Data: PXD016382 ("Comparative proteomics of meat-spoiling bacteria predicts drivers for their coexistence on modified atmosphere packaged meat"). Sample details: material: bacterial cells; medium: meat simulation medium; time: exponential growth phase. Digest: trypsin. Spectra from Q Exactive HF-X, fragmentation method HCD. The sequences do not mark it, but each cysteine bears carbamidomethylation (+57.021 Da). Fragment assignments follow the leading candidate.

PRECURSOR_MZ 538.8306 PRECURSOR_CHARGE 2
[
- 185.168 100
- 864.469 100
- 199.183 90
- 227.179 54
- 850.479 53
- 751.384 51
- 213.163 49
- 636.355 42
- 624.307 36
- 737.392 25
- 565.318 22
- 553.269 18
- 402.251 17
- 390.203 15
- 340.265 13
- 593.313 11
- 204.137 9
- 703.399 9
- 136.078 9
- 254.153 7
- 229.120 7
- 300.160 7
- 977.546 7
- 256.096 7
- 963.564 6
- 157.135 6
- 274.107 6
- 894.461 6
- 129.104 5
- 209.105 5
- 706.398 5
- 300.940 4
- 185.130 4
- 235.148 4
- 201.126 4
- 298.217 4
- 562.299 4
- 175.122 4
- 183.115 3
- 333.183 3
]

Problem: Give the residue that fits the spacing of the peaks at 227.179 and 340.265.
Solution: The step is 113.086; leucine or isoleucine (L/I) has residue mass 113.084 and matches it.

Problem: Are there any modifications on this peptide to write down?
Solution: No reportable modification.

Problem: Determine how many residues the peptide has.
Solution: Peptide length = 10 residues.

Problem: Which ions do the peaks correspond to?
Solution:
* 129.104 = y1-H2O+
* 136.078 = imm. Y
* 199.183 = a2+
* 204.137 = y2+
* 227.179 = b2+
* 298.217 = int LIA
* 333.183 = y3+
* 340.265 = b3+
* 390.203 = y4+
* 553.269 = y5+
* 624.307 = y6+
* 737.392 = y7+
* 850.479 = y8+
* 963.564 = y9+

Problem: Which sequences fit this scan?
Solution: IILIAYGEGK
Confidence in the match: almost certain
Looks chimeric with: VILDAYGLGR, 2+, precursor 538.82. Ions: y1+ 175.122, b2+ 213.163, y4+ 402.251, y5+ 565.318, y6+ 636.355, y7+ 751.384, y8+ 864.469